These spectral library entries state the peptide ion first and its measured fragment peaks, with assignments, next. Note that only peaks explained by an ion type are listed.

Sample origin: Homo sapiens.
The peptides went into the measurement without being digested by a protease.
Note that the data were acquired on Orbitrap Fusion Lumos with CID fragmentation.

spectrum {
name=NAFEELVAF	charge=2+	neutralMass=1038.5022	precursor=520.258
166.086:295 (y1)
237.123:426 (y2)
336.191:152 (y3)
449.275:94 (y4)
462.198:40 (b4)
578.318:38 (y5)
591.241:80 (b5)
704.325:239 (b6)
786.365:63 (b7-NH3)
803.393:1000 (b7)
857.402:171 (b8-NH3)
874.430:943 (b8)
}
Confidence: near certain